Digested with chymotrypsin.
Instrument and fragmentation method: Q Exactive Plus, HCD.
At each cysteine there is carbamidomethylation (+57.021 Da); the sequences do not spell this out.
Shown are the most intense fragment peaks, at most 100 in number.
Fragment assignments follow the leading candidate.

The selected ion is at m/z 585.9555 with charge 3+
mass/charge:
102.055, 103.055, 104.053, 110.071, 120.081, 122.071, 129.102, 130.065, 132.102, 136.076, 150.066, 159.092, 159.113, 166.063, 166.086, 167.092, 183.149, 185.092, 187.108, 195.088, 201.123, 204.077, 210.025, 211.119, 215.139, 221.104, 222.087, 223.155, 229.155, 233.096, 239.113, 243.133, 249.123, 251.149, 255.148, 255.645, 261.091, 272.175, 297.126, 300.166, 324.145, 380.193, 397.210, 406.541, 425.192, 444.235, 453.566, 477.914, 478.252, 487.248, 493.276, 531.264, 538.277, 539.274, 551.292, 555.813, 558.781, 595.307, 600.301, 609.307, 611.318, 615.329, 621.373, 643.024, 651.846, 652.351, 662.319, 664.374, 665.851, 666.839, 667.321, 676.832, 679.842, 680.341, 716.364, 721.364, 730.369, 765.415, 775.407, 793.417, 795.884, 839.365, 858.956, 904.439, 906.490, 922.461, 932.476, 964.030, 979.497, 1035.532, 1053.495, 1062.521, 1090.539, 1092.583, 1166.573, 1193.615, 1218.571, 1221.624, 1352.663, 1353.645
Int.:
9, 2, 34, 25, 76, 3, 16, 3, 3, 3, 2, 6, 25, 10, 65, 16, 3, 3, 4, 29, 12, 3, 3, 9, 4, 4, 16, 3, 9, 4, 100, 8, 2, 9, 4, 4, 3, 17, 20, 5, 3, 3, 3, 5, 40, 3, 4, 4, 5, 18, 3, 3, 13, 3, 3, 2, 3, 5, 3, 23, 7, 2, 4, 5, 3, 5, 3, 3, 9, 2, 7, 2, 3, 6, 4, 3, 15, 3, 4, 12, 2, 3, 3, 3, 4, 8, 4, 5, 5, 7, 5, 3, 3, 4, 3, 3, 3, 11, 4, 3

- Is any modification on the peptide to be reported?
  No modifications to list.

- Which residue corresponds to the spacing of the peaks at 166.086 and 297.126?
  The gap equals 131.040 and corresponds to methionine (M), which has a residue mass of 131.040.

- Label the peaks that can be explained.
  166.086 -> y1 +F, 297.126 -> y2 +M, 1218.571 -> y10, 239.113 -> b2 +TH, 425.192 -> b3 +W, 538.277 -> b4 +I, 667.321 -> b5 +E, 839.365 -> b7 +GD, 609.307 -> b10(2+) +KLH, 665.851 -> b11(2+) +L, 730.369 -> b12(2+) +E, 795.884 -> b13(2+) +M, 221.104 -> b2-18, 600.301 -> b10-18(2+), 721.364 -> b12-18(2+), 211.119 -> a2, 215.139 -> int(IE-28), 223.155 -> int(LH-28), 233.096 -> int(EM-28), 243.133 -> int(IE), 251.149 -> int(LH), 261.091 -> int(EM), 324.145 -> int(HW), 380.193 -> int(HLE), 493.276 -> int(LHLE), 102.055 -> imm. E, 104.053 -> imm. M, 110.071 -> imm. H, 120.081 -> imm. F, 159.092 -> imm. W

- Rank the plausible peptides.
  1. THWIEGDKLHLEMF - high, 99%